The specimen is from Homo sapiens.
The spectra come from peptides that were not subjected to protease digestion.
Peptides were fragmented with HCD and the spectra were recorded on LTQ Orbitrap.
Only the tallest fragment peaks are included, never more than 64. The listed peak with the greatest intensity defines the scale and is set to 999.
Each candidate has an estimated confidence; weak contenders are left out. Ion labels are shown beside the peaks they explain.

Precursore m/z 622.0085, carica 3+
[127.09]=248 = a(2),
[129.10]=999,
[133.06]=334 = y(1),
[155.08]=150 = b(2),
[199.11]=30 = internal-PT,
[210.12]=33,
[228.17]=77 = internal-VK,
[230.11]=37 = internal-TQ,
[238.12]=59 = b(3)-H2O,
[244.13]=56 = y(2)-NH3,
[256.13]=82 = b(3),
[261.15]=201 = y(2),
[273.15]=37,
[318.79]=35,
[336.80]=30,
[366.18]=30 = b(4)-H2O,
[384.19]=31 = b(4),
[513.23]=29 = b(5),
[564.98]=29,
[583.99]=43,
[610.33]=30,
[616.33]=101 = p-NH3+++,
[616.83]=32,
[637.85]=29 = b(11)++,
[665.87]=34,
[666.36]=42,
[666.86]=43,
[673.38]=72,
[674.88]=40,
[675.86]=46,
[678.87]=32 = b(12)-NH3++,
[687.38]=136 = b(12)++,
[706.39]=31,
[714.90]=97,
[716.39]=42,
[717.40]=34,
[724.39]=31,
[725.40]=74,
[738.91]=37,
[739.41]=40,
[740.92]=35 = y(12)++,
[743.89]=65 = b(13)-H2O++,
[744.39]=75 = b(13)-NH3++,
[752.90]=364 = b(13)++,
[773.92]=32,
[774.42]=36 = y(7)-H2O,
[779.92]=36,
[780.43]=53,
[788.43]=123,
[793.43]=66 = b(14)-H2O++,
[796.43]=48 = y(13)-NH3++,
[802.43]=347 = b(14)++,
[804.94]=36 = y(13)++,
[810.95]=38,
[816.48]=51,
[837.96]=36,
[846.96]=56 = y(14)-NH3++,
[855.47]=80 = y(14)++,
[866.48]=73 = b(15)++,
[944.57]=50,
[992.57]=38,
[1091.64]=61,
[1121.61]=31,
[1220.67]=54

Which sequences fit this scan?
{"GPTQEFKKRTTVMVKN": 0.99}

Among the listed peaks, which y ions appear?
y1, y2, y12, y13 and y14.

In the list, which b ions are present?
b2, b3, b4, b5, b11, b12, b13, b14 and b15.